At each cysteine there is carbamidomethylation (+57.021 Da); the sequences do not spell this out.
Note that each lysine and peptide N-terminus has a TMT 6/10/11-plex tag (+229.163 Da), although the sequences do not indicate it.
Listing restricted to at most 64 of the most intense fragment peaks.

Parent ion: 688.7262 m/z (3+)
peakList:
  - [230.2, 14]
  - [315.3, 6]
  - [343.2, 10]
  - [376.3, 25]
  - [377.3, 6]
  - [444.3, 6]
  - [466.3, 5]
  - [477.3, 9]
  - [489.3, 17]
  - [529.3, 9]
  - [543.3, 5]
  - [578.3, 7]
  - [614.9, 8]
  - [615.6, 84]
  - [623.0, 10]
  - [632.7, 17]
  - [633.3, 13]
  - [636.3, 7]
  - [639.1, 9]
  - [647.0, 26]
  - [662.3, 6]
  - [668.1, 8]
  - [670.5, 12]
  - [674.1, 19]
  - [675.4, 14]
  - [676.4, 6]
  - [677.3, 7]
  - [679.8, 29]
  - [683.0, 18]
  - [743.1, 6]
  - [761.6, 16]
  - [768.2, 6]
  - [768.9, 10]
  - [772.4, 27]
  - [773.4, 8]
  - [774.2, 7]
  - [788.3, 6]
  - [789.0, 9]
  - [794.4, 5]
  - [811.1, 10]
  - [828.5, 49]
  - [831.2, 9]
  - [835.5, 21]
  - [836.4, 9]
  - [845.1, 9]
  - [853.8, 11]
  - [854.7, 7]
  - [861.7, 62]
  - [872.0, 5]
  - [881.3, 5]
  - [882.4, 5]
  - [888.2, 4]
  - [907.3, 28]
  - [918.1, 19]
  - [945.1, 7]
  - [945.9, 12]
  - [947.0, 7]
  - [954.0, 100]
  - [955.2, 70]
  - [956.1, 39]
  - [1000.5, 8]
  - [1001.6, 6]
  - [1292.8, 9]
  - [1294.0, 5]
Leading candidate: no peptide assigned
Measured neutral mass: 2063.157 Da

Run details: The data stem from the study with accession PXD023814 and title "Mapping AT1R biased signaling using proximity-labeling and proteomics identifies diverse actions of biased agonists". The sample material stems from Homo sapiens. Conditions of this sample: material: cells (streptavidin-enriched proximity-labeled proteins); genotype: doxycycline-inducible AT1R-APEX overexpression; extract: biotin-streptavidin enrichment; method: TMT multiplexed labeling, Orbitrap. Digestion was done with trypsin. The fragments were produced by CID. Fragment masses are of low resolution, good to about 0.5 m/z.